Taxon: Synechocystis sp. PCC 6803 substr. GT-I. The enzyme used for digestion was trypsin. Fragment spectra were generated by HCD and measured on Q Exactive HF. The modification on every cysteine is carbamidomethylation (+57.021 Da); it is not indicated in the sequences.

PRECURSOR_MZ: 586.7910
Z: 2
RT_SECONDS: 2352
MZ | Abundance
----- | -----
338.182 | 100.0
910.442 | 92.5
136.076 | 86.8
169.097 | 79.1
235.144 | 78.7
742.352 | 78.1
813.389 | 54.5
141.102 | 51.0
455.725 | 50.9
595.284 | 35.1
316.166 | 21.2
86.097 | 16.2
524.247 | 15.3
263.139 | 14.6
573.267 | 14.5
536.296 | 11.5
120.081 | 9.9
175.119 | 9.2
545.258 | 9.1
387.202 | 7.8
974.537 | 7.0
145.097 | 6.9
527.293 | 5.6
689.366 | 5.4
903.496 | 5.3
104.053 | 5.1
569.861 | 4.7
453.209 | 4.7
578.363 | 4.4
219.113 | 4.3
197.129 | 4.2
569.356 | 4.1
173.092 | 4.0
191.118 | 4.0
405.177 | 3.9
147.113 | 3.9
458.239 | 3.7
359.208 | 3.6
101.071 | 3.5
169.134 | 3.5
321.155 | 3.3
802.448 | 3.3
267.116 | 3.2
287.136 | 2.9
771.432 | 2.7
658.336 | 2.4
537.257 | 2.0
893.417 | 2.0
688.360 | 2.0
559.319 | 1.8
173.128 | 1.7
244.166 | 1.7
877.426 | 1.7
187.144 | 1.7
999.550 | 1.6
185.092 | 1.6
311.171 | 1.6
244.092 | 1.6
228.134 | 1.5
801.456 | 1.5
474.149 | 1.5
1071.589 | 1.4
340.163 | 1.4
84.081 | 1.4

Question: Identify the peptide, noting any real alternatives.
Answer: VYPAFAADYR
Probability correct: 99%

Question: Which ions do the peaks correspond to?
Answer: F immonium 120.081; Y immonium 136.076; PA-CO internal 141.102; PA internal 169.097; y1 175.119; AF-CO internal 191.118; AF internal 219.113; a2 235.144; b2 263.139; PAF internal 316.166; y2-NH3 321.155; y2 338.182; PAFA internal 387.202; FAAD internal 405.177; y3 453.209; y8++ 455.725; PAFAA internal 458.239; y4 524.247; y9++ 537.257; PAFAAD internal 573.267; y5 595.284; y6 742.352; y7 813.389; y8-NH3 893.417; y8 910.442

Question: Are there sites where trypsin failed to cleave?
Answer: Missed cleavages: none.

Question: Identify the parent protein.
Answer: Sll0553 protein (sll0553, Q55390), residues 107 to 116.

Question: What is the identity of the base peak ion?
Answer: m/z 338.182 represents y2, namely the last 2 residues (YR), charge 1+.

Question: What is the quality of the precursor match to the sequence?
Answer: The mass error is +1.1 ppm, as the calculated m/z is 586.7904.